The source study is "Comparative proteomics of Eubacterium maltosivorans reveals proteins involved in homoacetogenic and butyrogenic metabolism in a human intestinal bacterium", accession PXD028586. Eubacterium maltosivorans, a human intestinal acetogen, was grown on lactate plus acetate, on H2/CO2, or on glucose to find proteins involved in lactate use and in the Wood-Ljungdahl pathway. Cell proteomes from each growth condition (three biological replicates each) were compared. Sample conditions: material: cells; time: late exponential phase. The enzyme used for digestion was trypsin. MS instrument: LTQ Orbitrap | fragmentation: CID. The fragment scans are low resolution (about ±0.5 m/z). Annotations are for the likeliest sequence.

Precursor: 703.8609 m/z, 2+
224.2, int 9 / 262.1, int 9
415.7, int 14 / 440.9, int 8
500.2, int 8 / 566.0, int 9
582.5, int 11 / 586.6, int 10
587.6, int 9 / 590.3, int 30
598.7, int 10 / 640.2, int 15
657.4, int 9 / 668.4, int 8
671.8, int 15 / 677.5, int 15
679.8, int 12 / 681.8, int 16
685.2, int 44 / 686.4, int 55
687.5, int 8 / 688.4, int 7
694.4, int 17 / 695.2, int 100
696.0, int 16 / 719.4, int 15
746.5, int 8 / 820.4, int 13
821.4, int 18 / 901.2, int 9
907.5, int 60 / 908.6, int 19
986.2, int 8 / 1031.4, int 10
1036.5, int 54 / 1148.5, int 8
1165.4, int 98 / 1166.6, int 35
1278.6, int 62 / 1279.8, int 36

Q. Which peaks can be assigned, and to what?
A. y2 +SR = 262.1; y5 +TLN = 590.3; y6 +E = 719.4; y7 +T = 820.4; y8 +S = 907.5; y9 +E = 1036.5; y10 +E = 1165.4; y11 +I = 1278.6; y11^2+ = 640.2; b4 = 500.2; b9 = 1031.4; y10-NH3 = 1148.5; b2-H2O = 224.2; p-H2O^2+ = 695.2; y8 isotope = 908.6; y11 isotope = 1279.8

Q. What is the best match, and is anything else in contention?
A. KIEESTETLNSR (very strong)

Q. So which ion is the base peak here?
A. What appears at m/z 695.2 is p-H2O^2+, namely the whole peptide after loss of water.

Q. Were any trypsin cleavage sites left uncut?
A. Missed cleavage count: 1; located after K1.

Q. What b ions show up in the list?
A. b4 and b9.

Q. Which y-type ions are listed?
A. y2, y5, y6, y7, y8, y9, y10 and y11.